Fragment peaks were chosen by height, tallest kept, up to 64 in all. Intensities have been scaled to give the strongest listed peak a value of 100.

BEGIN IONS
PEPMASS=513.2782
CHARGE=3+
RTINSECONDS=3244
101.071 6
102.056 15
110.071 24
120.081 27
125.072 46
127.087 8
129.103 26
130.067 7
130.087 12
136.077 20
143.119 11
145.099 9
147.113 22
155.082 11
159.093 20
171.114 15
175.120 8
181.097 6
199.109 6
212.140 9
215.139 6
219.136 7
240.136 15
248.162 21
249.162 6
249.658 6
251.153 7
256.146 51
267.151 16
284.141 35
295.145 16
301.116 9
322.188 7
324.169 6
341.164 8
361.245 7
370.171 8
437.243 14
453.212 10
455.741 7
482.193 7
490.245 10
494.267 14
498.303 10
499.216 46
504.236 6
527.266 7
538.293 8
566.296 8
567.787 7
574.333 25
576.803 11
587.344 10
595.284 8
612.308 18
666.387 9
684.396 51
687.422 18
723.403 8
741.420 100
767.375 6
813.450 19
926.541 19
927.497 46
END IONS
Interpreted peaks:
| m/z | ion |
|---|---|
| 147.113 | y1+ |
| 248.162 | y2+ |
| 361.245 | y3+ |
| 498.303 | y4+ |
| 249.658 | y4++ |
| 684.396 | y6+ |
| 813.450 | y7+ |
| 926.541 | y8+ |
| 199.109 | b2+ |
| 370.171 | b4+ |
| 499.216 | b5+ |
| 612.308 | b6+ |
| 129.103 | y1-H2O+ |
| 130.087 | y1-NH3+ |
| 666.387 | y6-H2O+ |
| 181.097 | b2-H2O+ |
| 482.193 | b5-NH3+ |
| 595.284 | b6-NH3+ |
| 171.114 | a2+ |
| 301.116 | internal GNE |
| 324.169 | internal SVH |
| 453.212 | internal ESVH |
| 102.056 | E immonium |
| 110.071 | H immonium |
Top candidate: PTGNEIIESVHLTK (90%)
Modified residues: none; Molecular formula: C67H112N18O23; Backbone bonds with an ion: 10 of 13; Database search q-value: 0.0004; Source protein: MICOS complex subunit MIC27 (MIC27, P50945); Residues: 36-49; Termini: one end was not made by the enzyme; Stretches of unproven order: P1-T2, G3-N4, S9-V10

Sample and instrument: The sample comes from Saccharomyces cerevisiae. Percoll-gradient purified mitochondria from YPGlyA-grown cells, guanidine lysis, acetone precipitation, tryptic digestion; Evosep One with Orbitrap Exploris 480, DDA positive mode; searches include phosphoadenosine (HKSTY) and phosphorylation variable modifications. For digestion, trypsin was used. The technique used to fragment the peptides was HCD.